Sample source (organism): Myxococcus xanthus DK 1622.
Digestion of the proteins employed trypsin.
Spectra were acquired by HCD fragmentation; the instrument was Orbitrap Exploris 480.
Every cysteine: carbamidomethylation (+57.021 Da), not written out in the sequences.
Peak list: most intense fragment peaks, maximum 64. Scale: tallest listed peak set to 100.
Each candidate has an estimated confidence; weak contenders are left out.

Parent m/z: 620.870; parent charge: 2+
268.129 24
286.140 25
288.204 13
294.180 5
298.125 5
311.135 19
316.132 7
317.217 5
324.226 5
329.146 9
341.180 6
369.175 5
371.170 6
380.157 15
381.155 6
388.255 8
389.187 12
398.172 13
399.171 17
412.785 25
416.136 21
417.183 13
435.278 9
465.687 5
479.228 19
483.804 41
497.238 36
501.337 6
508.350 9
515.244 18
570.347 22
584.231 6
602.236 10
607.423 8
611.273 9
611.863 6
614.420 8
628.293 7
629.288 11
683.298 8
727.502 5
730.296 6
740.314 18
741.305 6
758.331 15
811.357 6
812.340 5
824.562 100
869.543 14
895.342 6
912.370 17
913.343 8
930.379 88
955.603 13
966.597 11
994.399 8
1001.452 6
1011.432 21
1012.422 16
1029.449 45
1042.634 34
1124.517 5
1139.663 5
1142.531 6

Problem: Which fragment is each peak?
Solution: 317.217 (y3), 388.255 (y4), 501.337 (y5), 614.420 (y6), 727.502 (y7), 824.562 (y8), 412.785 (y8++), 955.603 (y9), 1042.634 (y10), 570.347 (y11++), 286.140 (b3), 417.183 (b4), 268.129 (b3-H2O), 399.171 (b4-H2O), 389.187 (a4), 611.863 (p-H2O++), 316.132 (PSM internal), 324.226 (PIL internal), 508.350 (PILLA internal)

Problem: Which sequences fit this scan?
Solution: TPSMPILLAVAK
Certainty: 0.99

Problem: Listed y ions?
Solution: y3, y4, y5, y6, y7, y8, y9, y10 and y11.

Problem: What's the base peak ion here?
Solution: It is y8 at m/z 824.562: the last 8 residues (PILLAVAK), charge 1+.

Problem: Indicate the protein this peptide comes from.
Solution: Polyprenyl synthase family protein (MXAN_3678, Q1D658), residues 236 to 247.